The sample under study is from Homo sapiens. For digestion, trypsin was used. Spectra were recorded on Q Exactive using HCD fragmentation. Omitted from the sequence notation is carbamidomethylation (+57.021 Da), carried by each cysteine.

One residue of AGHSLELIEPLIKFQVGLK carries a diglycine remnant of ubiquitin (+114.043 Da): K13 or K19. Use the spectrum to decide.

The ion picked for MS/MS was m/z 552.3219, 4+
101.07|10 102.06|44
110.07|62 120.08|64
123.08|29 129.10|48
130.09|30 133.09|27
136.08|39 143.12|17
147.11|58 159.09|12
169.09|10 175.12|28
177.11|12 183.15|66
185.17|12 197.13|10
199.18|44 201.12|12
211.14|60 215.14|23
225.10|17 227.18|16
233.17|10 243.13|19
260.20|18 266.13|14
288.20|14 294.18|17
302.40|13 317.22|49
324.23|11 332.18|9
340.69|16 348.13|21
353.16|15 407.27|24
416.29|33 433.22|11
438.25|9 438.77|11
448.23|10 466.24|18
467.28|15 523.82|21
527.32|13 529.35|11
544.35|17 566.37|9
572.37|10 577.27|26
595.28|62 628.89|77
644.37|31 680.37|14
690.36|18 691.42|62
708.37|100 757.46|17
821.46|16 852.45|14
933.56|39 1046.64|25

Site: K13. Peptide: AGHSLELIEPLIK[GG]FQVGLK. K13 fits y1 at 147.11, y3 at 317.22 and y6 at 691.42; the alternative, K19, fails to.

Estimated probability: 99%
Fragment annotation: a2 = 101.07 | Imm-E = 102.06 | Imm-H = 110.07 | Imm-F = 120.08 | y1-H2O = 129.10 | y1-NH3 = 130.09 | y1 = 147.11 | int PL-CO = 183.15 | int LI-CO = 199.18 | int SL = 201.12 | int PL = 211.14 | int LE-CO = 215.14 | int HS = 225.10 | int LI = 227.18 | int LE = 243.13 | y2 = 260.20 | b3 = 266.13 | y3 = 317.22 | int PLI = 324.23 | b4 = 353.16 | y4 = 416.29 | a5 = 438.25 | b5-H2O = 448.23 | b5 = 466.24 | y7(2+) = 467.28 | y8(2+) = 523.82 | y5-NH3 = 527.32 | y5 = 544.35 | int PLIK[GG] = 566.37 | b6-H2O = 577.27 | b6 = 595.28 | y10(2+) = 628.89 | a7 = 680.37 | b7-H2O = 690.36 | y6 = 691.42 | b7 = 708.37 | b8 = 821.46 | y7 = 933.56 | y8 = 1046.64